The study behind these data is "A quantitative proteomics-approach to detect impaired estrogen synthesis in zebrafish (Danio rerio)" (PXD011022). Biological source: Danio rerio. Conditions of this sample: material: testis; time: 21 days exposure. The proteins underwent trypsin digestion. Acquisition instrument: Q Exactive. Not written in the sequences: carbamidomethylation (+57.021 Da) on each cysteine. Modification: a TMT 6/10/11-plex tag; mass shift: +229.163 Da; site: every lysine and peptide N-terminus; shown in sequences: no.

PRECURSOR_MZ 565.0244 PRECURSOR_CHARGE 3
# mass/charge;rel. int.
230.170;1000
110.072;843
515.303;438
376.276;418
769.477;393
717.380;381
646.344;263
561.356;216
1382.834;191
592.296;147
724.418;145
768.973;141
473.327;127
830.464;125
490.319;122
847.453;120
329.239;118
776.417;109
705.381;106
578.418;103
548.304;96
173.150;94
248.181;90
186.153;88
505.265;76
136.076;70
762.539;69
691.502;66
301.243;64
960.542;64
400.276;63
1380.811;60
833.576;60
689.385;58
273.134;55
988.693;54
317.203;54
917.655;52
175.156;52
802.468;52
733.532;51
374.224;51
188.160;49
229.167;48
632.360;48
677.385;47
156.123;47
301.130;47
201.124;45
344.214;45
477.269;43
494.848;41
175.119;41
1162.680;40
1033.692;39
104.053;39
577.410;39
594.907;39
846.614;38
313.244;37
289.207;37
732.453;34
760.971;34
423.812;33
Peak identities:
376.276: y1
733.532: y2
846.614: y3
423.812: y3²⁺
917.655: y4
988.693: y5
494.848: y5²⁺
594.907: y7²⁺
317.203: b1
374.224: b2
505.265: b3
592.296: b4
705.381: b5
776.417: b6
847.453: b7
960.542: b8
289.207: a1
477.269: a3
677.385: a5
104.053: immonium M
230.170: tag ion
Best candidate: SGMSLAALKK (prob. 99%)
PTMs: only the fixed ones | Matched intensity: 33% | Neutral mass: 1692.051 Da | Residues whose order the peaks leave open: none
Further peaks fit a co-eluting peptide: VADMALHYANK, 3+, precursor 564.31. Ions: b2 400.276, y2 490.319, b3 515.303, y3 561.356, b4 646.344, b5 717.380, y4 724.418, b6 830.464